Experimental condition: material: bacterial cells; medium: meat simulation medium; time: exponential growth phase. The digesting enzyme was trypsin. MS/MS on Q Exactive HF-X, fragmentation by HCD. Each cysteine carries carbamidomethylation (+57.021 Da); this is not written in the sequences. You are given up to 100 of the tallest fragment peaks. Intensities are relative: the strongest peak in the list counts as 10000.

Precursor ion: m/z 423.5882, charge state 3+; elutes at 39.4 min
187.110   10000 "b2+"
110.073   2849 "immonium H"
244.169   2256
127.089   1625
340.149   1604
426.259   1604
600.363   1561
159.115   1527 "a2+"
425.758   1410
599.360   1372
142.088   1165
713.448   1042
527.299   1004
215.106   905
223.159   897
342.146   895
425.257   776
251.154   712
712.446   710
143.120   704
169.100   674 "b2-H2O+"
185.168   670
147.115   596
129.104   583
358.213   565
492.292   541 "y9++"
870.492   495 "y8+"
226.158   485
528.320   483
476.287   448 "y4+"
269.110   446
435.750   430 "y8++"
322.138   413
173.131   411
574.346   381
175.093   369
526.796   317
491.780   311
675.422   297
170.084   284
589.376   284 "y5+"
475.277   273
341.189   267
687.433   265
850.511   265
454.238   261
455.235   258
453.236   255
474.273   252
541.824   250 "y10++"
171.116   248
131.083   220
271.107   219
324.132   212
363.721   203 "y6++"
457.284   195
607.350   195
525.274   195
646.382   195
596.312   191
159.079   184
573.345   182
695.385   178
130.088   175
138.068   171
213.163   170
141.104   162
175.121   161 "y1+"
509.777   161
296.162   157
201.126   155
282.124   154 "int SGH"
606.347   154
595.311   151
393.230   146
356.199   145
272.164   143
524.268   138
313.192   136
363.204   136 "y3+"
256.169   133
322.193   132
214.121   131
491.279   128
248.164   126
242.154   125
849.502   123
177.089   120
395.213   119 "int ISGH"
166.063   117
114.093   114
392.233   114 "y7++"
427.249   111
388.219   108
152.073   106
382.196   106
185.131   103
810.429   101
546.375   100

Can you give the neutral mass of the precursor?
Multiplying (m/z − 1.00728) by 3 gives a neutral mass of 1267.743 Da.

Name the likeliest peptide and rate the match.
- SVVISGHIITSR, very strong, 99%
Probably mixed in: DVAMHIAAVNPK (3+), giving 147.115 (y1+), 215.106 (b2+), 244.169 (y2+), 358.213 (y3+), 457.284 (y4+), 528.320 (y5+), 599.360 (y6+), 712.446 (y7+), 849.502 (y8+)